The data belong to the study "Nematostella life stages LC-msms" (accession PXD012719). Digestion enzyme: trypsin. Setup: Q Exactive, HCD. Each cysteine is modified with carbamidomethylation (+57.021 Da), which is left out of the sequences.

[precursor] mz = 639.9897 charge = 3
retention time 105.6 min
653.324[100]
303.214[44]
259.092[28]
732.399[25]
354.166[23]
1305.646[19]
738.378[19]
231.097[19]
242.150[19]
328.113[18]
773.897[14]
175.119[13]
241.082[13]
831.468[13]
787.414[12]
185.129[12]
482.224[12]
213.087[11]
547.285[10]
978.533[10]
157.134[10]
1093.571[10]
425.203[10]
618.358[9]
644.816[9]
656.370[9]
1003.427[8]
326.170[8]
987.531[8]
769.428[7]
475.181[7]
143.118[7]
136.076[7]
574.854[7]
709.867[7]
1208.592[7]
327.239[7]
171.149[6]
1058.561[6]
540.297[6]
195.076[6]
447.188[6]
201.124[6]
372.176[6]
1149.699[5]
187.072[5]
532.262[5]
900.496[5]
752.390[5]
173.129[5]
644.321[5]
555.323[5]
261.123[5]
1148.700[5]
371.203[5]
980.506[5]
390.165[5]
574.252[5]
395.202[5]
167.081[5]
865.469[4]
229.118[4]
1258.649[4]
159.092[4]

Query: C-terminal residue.
Arginine (R)

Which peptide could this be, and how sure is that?
EELAGLPDDFVNSLDKR [99%]

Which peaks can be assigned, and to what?
157.13: internal LA-CO
173.13: internal SL-CO
175.12: y1+
185.13: internal LA
201.12: internal SL
213.09: internal PD
229.12: internal LD
231.10: a2+
241.08: b2-H2O+
242.15: internal LAG
259.09: b2+
303.21: y2+
326.17: internal LPD
328.11: internal PDD
354.17: b3-H2O+
372.18: b3+
425.20: b4-H2O+
475.18: internal PDDF
482.22: b5-H2O+
547.29: y9++
574.25: internal PDDFV
618.36: y5+
644.32: y11-H2O++
644.82: y11-NH3++
653.32: y11++
709.87: y12++
732.40: y6+
738.38: y13++
773.90: y14++
831.47: y7+
978.53: y8+
1093.57: y9+
1208.59: y10+
1305.65: y11+

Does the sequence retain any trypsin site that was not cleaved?
The enzyme failed to cut after K16, giving a count of 1.